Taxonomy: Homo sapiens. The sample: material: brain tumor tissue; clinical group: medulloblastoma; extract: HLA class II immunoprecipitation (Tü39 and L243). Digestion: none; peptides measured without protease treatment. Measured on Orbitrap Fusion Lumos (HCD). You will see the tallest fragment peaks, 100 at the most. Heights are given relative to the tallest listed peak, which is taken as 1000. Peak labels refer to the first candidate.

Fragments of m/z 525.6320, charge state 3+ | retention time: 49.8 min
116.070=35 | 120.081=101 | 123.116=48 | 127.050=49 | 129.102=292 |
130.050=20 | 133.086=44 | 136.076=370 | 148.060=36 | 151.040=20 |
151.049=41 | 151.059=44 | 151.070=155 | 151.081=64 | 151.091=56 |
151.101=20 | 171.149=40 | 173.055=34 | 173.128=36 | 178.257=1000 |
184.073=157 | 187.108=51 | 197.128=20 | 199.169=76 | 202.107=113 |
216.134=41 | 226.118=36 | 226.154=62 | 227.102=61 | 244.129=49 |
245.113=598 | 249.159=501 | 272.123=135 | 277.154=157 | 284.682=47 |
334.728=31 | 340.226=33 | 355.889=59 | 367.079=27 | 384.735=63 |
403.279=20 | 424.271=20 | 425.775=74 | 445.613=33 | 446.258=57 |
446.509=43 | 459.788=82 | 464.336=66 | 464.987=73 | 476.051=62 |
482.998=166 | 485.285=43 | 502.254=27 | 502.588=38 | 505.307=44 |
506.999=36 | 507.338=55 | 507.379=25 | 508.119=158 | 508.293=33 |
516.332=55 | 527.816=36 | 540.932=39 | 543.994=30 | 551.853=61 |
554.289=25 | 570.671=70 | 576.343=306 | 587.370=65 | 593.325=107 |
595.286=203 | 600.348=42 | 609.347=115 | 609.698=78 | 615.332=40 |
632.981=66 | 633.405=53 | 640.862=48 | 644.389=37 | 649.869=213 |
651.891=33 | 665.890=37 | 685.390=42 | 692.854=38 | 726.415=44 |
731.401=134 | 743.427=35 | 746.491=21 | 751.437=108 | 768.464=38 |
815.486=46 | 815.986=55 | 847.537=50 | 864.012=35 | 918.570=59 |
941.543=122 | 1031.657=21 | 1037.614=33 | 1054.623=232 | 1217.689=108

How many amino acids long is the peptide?
Peptide length = 13 residues.

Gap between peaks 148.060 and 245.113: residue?
A gap of 97.053 fits proline (P), residue mass 97.053.

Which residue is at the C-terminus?
Glutamate, E.

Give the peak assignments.
y1 +E = 148.060; y2 +P = 245.113; y5 +KEL = 615.332; y10^2 = 593.325; y11^2 +L = 649.869; y12^2 +Y = 731.401; b2 +LY = 277.154; b10 = 1217.689; b10^2 = 609.347; b11^2 +L = 665.890; y1-H2O = 130.050; y2-H2O = 227.102; y11-H2O^2 = 640.862; b10-H2O^2 = 600.348; a2 = 249.159; Imm-Y = 136.076

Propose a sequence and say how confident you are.
LYLSKNQLKELPE
Estimated confidence: 99%

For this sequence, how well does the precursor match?
Calculation gives m/z 525.6311, hence an error of +1.7 ppm.

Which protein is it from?
Decorin (DCN, P07585), residues 134 to 146.

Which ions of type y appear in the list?
y1, y2, y5, y10, y11 and y12.

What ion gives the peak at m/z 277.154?
m/z 277.154: b2, the first 2 residues (LY), charge 1+.